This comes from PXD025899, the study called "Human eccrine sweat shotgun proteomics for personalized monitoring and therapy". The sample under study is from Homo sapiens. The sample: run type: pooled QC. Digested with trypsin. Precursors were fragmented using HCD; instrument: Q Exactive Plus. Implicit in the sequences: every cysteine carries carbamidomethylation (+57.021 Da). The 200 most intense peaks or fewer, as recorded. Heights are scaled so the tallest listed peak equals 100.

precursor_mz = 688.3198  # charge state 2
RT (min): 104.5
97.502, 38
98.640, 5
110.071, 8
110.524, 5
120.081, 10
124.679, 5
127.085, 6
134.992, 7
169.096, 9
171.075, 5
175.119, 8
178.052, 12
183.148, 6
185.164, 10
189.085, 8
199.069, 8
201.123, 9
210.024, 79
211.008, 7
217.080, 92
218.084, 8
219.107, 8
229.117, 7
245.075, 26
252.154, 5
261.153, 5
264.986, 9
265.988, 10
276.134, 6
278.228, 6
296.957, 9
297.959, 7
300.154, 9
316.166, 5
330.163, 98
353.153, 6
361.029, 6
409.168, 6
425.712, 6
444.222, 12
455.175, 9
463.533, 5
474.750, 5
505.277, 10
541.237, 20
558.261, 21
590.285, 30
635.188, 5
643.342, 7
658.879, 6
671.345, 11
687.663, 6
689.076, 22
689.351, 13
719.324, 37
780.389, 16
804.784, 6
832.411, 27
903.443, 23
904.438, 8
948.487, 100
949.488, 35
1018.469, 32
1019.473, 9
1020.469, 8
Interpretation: EDLDALEHMFR
ID confidence: 99%
Competing matches: none found
Molecular formula: C59H90N16O20S
Theoretical neutral mass: 1374.6238 Da
Precursor mass error: +0.9 ppm
Explained intensity: 42%
Bonds covered: 7 of 10
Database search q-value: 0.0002
Peptide ends: one end was not made by the enzyme
Peak assignments:
  330.163 a3
  217.080 a2
  719.324 y5
  1018.469 y8
  590.285 y4
  832.411 y6
  245.075 b2
  903.443 y7
  120.081 Imm-F
  455.175 b4-H2O
  201.123 int. DL-CO
  1019.473 y8+i
  300.154 int. LDA
  175.119 y1
  1020.469 y8+2i
  218.084 a2+i
  110.071 Imm-H
  229.117 int. DL